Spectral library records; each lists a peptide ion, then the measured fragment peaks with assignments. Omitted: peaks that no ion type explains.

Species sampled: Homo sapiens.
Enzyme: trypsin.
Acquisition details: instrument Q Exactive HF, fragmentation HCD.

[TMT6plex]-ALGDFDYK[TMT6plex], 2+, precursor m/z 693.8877
• 120.081/6 [immonium F]
• 136.076/7 [immonium Y]
• 230.170/100 [tag ion]
• 263.102/3 [int. DF]
• 273.212/29 [a1]
• 286.140/2 [int. LGD]
• 301.207/52 [b1]
• 376.276/22 [y1]
• 378.130/2 [int. DFD]
• 386.296/7 [a2]
• 414.291/14 [b2]
• 435.150/2 [int. GDFD]
• 471.312/7 [b3]
• 539.339/58 [y2]
• 586.340/44 [b4]
• 637.339/2 [y3-NH3]
• 654.366/5 [y3]
• 705.415/4 [a5]
• 733.409/4 [b5]
• 801.434/17 [y4]
• 848.435/35 [b6]
• 916.463/3 [y5]
• 973.481/9 [y6]
• 983.505/3 [a7]
• 1011.500/3 [b7]
• 1086.566/7 [y7]
How sure: high

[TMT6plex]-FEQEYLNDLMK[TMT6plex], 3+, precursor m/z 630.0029
• 120.081/14 [immonium F]
• 136.076/91 [immonium Y]
• 201.123/9 [int. DL-CO]
• 202.082/3 [int. ND-CO]
• 228.134/4 [int. LN]
• 229.118/4 [int. DL]
• 230.077/8 [int. ND]
• 230.170/52 [tag ion]
• 343.161/8 [int. LND]
• 349.243/5 [a1]
• 376.276/78 [y1]
• 377.239/16 [b1]
• 478.287/6 [a2]
• 506.281/28 [b2]
• 507.316/67 [y2]
• 606.345/7 [a3]
• 620.400/22 [y3]
• 634.340/39 [b3]
• 735.387/30 [a4]
• 735.427/11 [y4]
• 763.382/100 [b4]
• 849.470/9 [y5]
• 898.450/19 [a5]
• 926.446/30 [b5]
• 1039.530/4 [b6]
How sure: high

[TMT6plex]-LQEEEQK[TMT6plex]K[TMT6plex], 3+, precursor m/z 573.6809
• 230.170/100 [tag ion]
• 315.259/15 [a1]
• 343.254/21 [b1]
• 376.276/22 [y1]
• 471.313/12 [b2]
• 495.822/4 [y4(2+)]
• 600.356/7 [b3]
• 679.889/3 [y7-H2O(2+)]
• 680.381/3 [y7-NH3(2+)]
• 688.892/5 [y7(2+)]
• 729.397/6 [b4]
• 858.441/6 [b5]
• 986.500/4 [b6]
How sure: high

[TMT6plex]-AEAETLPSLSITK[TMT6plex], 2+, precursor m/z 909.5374
• 167.081/6 [int. PS-H2O]
• 173.129/3 [int. SL-CO]
• 185.092/7 [int. PS]
• 201.087/2 [int. EA]
• 201.123/3 [int. SL]
• 230.170/100 [tag ion]
• 273.212/17 [a1]
• 280.166/8 [int. LPS-H2O]
• 298.176/5 [int. LPS]
• 301.207/31 [b1]
• 376.276/35 [y1]
• 385.208/7 [int. PSLS]
• 402.255/17 [a2]
• 430.250/53 [b2]
• 473.292/8 [a3]
• 477.323/44 [y2]
• 501.287/29 [b3]
• 590.408/13 [y3]
• 602.335/15 [a4]
• 630.330/66 [b4]
• 677.439/21 [y4]
• 703.382/18 [a5]
• 713.367/29 [b5-H2O]
• 731.377/71 [b5]
• 790.524/7 [y5]
• 816.466/15 [a6]
• 826.451/17 [b6-H2O]
• 844.461/33 [b6]
• 877.555/6 [y6]
• 956.598/4 [y7-H2O]
• 974.608/54 [y7]
• 1010.535/2 [b8-H2O]
• 1028.546/5 [b8]
• 1087.692/4 [y8]
• 1188.742/5 [y9]
• 1317.785/2 [y10]
How sure: high